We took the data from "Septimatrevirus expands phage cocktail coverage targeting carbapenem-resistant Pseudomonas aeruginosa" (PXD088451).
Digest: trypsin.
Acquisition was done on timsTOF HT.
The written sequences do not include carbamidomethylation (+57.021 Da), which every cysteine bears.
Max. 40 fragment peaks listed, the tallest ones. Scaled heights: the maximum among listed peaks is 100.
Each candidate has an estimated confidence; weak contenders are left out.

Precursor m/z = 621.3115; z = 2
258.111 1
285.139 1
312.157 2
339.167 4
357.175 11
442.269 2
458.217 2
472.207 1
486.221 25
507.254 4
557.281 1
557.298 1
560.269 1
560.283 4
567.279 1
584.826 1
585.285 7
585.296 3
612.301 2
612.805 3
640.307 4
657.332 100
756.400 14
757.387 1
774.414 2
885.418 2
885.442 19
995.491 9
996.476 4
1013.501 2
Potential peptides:
- DLQEVPGQAER (99%)
Modified residues: none
Monoisotopic mass: 1240.6048 Da
Error: +3.0 ppm
Intensity explained: 90%
Backbone bonds with an ion: 5 of 10
Observed mass: 1240.608 Da
Order taken from the database: D1-L2, G7-R11
Annotation: 657.332 [y6], 486.221 [b4], 885.442 [y8], 756.400 [y7], 357.175 [b3], 995.491 [y9-H2O], 585.285 [b5], 560.283 [y5], 339.167 [b3-H2O], 996.476 [y9-NH3], 640.307 [y6-NH3], 507.254 [y9^2], 1013.501 [y9], 612.301 [precursor-H2O^2], 258.111 [internal QE], 567.279 [b5-H2O]